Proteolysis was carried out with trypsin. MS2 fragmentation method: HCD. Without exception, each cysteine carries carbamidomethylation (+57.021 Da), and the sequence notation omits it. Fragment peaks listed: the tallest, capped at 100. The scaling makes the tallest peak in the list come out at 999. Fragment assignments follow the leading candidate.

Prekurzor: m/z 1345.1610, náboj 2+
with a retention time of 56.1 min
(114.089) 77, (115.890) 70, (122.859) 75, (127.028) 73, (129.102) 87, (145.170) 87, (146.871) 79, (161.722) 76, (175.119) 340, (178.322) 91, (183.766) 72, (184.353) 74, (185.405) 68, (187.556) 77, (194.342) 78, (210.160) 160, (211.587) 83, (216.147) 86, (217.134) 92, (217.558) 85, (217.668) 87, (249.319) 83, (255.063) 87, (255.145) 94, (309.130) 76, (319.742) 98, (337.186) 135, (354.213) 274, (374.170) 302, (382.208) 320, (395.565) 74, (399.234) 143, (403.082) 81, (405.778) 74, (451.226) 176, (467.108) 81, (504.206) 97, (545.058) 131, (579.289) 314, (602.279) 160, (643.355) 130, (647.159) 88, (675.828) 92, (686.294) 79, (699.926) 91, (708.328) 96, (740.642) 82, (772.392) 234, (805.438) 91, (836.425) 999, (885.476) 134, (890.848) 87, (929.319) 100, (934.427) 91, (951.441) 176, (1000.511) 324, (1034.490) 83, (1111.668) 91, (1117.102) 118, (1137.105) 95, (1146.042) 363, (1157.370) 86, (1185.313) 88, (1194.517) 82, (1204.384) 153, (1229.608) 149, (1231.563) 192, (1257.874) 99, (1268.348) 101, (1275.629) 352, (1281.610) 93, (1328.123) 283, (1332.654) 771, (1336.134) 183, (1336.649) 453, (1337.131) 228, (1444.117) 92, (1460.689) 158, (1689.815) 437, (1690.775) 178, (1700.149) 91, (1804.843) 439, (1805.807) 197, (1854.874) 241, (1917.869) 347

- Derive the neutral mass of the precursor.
  Neutral mass: 2688.307 Da; formula: (m/z − 1.00728) × 2.

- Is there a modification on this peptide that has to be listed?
  Negative.

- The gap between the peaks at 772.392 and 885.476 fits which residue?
  Delta = 113.084; match: leucine or isoleucine (L/I) (residue mass 113.084).

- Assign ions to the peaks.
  {"175.12": "y1", "210.16": "b2-H2O", "374.17": "internal PFE", "382.21": "b4-NH3", "399.23": "b4", "451.23": "y3", "579.29": "y4", "602.28": "internal PFELD", "643.36": "b6", "708.33": "y5", "772.39": "b7", "836.43": "y6", "885.48": "b8", "934.43": "y7-NH3", "951.44": "y7", "1000.51": "b9", "1146.04": "y19^2", "1229.61": "b11", "1231.56": "y21^2", "1275.63": "y10", "1332.65": "y11", "1336.13": "precursor-H2O^2", "1336.65": "precursor-NH3^2", "1460.69": "y12", "1689.82": "y14", "1804.84": "y15"}

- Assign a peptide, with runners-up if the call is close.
  - KVGNPFELDTQQGPQVDKEQFER (0.99)

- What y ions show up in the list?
  y1, y3, y4, y5, y6, y7, y10, y11, y12, y14, y15, y19 and y21.

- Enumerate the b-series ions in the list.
  b4, b6, b7, b8, b9 and b11.

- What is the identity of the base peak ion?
  Peak at m/z 836.425, assigned y6: the last 6 residues (KEQFER), charge 1+.

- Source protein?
  Aldehyde dehydrogenase X, mitochondrial (ALDH1B1, P30837), residues 347 to 369.